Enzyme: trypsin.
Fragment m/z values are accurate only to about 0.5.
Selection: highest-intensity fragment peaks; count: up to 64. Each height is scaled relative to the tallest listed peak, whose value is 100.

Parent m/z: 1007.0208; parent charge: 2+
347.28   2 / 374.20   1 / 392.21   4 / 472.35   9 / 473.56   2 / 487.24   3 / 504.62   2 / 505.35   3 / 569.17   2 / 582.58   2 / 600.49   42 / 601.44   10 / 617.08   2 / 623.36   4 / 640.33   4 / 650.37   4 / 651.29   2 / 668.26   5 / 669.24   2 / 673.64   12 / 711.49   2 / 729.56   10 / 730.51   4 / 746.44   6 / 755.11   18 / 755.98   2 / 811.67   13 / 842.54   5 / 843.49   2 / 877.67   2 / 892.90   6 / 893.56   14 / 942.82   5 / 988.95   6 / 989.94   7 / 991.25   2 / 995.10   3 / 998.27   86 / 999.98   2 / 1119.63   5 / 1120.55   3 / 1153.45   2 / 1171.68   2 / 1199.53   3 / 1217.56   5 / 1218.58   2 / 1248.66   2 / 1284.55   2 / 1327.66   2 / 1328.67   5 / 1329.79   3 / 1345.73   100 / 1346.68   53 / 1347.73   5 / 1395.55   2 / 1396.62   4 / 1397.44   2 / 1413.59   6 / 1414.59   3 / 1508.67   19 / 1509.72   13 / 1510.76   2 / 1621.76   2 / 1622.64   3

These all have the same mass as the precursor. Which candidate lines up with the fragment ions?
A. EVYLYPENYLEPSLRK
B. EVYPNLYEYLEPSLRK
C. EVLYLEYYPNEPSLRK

(A)
Matched ions (b and y): 20 for A, 12 for B and 12 for C.

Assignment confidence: secure
Marked peaks: 374.20 = b3-H2O, 392.21 = b3, 487.24 = b4-H2O, 505.35 = b4, 600.49 = y5, 601.44 = y5+i, 640.33 = a5, 650.37 = b5-H2O, 651.29 = b5-H2O+i, 668.26 = b5, 669.24 = b5+i, 673.64 = y11^2, 729.56 = y6, 730.51 = y6+i, 755.11 = y12^2, 811.67 = y13^2, 842.54 = y7, 843.49 = y7+i, 892.90 = y14^2, 998.27 = p-H2O^2, 1119.63 = y9, 1120.55 = y9+i, 1171.68 = b9, 1284.55 = b10, 1327.66 = y11-H2O, 1328.67 = y11-NH3, 1329.79 = y11-NH3+i, 1345.73 = y11, 1346.68 = y11+i, 1395.55 = b11-H2O, 1396.62 = b11-NH3, 1397.44 = b11-NH3+i, 1413.59 = b11, 1414.59 = b11+i, 1508.67 = y12, 1509.72 = y12+i